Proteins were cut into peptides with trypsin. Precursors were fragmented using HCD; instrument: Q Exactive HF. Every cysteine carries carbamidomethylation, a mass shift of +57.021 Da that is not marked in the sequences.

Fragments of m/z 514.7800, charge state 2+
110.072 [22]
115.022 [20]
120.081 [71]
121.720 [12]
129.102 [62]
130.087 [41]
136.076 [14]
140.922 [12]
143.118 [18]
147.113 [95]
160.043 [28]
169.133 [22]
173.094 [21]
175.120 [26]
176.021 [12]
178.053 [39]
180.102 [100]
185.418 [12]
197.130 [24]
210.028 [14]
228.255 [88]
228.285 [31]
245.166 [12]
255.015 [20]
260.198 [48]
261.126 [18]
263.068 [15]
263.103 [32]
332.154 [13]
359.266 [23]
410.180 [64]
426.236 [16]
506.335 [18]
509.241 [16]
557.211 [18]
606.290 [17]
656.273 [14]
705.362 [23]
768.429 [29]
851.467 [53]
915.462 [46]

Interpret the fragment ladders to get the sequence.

Given a precursor m/z of 514.7800 and a charge of 2+, the neutral mass equals 1027.545 Da.

Start at 19.018 (water plus a proton) and follow the y series from the C-terminus:
y1 147.113: +128.095 = K
y2 260.198: +113.085 = L/I
y3 359.266: +99.068 = V
y4 506.335: +147.069 = F
y6 768.429: +262.094 = a gap that could be D + F, or M + M
y7 915.462: +147.033 = M(+15.99)
Step from the last y ion to MH+: 113.09 = L/I

The steps fix LM(ox)[gap 262.094]FVLK, where a mass stands for residues that they leave open. L is written for L/I.

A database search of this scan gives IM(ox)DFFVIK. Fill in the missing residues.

DF weighs 262.095, for the gap of 262.094.
Calculated mass 1027.541 Da; observed 1027.545 Da.

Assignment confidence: confident, 99%
Identified fragments: 147.11 y1, 260.20 y2, 359.27 y3, 506.34 y4, 768.43 y6, 915.46 y7, 261.13 b2, 129.10 y1-H2O, 130.09 y1-NH3, 851.47 y7-CH4SO, 197.13 b2-CH4SO, 606.29 b5-CH4SO, 705.36 b6-CH4SO, 509.24 int. DFFV, 557.21 int. M(ox)DFF, 120.08 immonium F